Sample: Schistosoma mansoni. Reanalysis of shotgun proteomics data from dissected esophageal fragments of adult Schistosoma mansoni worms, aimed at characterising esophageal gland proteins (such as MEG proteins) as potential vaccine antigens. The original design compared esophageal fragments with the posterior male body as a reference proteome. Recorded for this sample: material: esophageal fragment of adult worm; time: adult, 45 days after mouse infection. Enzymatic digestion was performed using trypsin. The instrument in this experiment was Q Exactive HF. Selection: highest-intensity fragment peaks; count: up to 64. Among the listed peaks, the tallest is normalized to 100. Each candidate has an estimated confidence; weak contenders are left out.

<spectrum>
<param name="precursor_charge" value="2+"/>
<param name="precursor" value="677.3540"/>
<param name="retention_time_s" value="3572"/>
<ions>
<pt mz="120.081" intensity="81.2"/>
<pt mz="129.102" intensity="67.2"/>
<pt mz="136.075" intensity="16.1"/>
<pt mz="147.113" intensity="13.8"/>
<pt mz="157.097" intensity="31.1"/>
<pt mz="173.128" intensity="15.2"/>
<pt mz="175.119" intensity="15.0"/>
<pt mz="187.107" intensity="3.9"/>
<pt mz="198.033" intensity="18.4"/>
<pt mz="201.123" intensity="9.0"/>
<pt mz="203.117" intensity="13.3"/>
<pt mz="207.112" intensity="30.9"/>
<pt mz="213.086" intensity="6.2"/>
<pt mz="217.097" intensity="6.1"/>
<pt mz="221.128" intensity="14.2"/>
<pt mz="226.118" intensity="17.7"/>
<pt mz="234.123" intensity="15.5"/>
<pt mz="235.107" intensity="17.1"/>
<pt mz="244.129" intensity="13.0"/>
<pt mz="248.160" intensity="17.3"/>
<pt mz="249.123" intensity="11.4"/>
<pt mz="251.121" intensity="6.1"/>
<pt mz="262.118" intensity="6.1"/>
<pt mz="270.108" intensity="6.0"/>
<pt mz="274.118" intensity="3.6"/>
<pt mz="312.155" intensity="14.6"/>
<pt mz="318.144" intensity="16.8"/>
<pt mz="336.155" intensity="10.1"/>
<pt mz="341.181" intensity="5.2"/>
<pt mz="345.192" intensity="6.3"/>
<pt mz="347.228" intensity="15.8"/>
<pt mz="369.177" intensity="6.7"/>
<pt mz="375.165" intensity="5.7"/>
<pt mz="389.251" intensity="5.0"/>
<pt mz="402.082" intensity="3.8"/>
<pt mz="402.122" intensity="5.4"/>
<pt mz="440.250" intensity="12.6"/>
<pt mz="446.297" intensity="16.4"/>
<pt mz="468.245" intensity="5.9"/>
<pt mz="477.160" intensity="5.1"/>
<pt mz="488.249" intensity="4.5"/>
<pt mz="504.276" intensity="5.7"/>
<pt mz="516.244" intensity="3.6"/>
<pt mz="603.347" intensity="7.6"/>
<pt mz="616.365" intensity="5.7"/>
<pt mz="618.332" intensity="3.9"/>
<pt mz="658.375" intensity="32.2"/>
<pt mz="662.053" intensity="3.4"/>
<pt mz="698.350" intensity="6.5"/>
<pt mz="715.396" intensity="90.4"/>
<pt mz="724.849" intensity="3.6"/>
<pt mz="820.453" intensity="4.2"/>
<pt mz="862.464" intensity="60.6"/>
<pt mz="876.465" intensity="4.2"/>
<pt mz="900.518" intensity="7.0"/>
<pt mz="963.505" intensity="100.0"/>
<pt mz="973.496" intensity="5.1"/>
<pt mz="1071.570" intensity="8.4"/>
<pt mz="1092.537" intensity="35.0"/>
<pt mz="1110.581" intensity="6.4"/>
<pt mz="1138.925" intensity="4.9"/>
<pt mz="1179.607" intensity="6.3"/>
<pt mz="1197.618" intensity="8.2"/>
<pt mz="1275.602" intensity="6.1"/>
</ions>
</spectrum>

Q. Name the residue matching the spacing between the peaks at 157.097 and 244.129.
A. The interval measures 87.032 and matches serine (S), residue mass 87.032.

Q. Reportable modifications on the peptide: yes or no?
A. No, nothing to report.

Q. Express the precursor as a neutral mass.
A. Using (m/z − 1.00728) × 2, the mass is 1352.693 Da.

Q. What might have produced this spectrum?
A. GVSFTFGPDVVTK
P(correct): 99%
Other possibilities: nothing close

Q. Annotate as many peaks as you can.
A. [(147.113, "y1"), (248.160, "y2"), (347.228, "y3"), (446.297, "y4"), (658.375, "y6"), (715.396, "y7"), (862.464, "y8"), (963.505, "y9"), (1110.581, "y10"), (1197.618, "y11"), (157.097, "b2"), (244.129, "b3"), (1179.607, "y11-H2O"), (226.118, "b3-H2O"), (129.102, "a2"), (173.128, "int(VT-CO)"), (187.107, "int(VS)"), (201.123, "int(VT)"), (207.112, "int(SF-CO)"), (213.086, "int(PD)"), (217.097, "int(SF-H2O)"), (221.128, "int(FT-CO)"), (235.107, "int(SF)"), (249.123, "int(FT)"), (270.108, "int(GPD)"), (312.155, "int(PDV)"), (318.144, "int(SFT-H2O)"), (336.155, "int(SFT)"), (369.177, "int(GPDV)"), (120.081, "immonium F")]

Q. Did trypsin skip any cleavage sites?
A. There are none.